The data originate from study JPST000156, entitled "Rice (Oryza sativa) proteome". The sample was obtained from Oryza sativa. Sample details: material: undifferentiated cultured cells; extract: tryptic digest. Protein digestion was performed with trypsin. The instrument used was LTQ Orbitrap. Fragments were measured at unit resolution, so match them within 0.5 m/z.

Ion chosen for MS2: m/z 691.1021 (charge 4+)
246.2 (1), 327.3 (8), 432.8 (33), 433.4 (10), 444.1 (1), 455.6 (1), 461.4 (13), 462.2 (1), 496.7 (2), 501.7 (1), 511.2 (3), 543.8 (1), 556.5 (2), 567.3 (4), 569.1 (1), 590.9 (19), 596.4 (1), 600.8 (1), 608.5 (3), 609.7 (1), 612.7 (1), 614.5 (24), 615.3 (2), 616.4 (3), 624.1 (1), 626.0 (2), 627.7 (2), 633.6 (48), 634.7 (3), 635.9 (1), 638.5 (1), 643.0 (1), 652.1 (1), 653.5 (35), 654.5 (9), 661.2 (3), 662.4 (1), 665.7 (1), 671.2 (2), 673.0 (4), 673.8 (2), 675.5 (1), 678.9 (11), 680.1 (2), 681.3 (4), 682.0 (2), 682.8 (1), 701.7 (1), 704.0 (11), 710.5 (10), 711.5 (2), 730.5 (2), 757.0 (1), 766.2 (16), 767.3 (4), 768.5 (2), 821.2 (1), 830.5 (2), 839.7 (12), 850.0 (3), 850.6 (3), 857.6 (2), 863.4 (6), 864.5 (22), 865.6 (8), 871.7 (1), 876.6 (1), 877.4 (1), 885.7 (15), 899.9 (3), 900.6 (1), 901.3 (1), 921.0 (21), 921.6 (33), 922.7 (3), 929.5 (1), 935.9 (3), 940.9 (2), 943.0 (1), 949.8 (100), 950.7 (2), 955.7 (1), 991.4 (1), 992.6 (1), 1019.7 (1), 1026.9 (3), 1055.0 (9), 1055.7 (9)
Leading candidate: EDRPTGPRPGGAGGPGAPAAAGPGGPPNVAR
Match confidence: very high
Mods: none | Monoisotopic mass: 2760.3804 Da | Precursor mass error: -0.4 ppm | Explained intensity: 76% | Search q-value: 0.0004 | Observed mass: 2760.379 Da | Order not fixed by the main ion series: E1-A17, P18-A20, P23-G24, P27-V29, A30-R31
Peaks accounted for:
- y5, 556.5
- y6 +P, 653.5
- y7 +G, 710.5
- y9 +PG, 864.5
- y9++, 432.8
- y10 +G, 921.6
- y10++, 461.4
- b17++, 766.2
- b20++ +PAA, 885.7
- b20+++, 590.9
- b21++ +A, 921.0
- b21+++, 614.5
- b22++ +G, 949.8
- b22+++, 633.6
- b24++ +PG, 1026.9
- b25++ +G, 1055.0
- b25+++, 704.0
- b29+++, 839.7
- y3-H2O or y6++, 327.3
- y6 iso1, 654.5
- y7 iso1, 711.5
- y9 iso1, 865.6
- y10 iso1, 922.7